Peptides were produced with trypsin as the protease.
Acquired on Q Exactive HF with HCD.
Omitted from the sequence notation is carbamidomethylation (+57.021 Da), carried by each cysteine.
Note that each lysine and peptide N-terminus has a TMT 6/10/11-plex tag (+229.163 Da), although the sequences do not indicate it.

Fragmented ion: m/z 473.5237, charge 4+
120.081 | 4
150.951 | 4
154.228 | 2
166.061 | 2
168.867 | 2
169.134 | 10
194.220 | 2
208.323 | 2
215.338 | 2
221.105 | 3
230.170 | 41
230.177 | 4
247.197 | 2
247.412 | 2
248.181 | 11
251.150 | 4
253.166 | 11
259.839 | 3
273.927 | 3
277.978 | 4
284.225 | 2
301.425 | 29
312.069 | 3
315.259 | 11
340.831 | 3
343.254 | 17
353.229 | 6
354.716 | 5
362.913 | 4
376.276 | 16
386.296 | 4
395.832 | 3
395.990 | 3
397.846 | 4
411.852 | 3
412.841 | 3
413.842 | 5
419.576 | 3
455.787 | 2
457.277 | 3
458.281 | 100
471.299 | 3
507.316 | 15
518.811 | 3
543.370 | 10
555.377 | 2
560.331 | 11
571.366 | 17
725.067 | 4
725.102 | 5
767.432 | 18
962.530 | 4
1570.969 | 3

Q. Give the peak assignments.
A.
230.170: intact tag
251.150: internal-LH
315.259: a1
343.254: b1
354.716: b4^2
376.276: y1
458.281: b2
507.316: y2
518.811: y6^2
543.370: a3
571.366: b3
767.432: y4

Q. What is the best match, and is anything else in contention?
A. IDLHM[Oxidation]IRPYMK
Confidence: almost certain
Other contenders: none found

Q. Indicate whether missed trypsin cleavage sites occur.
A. None were missed.

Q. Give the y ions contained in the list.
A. y1, y2, y4 and y6.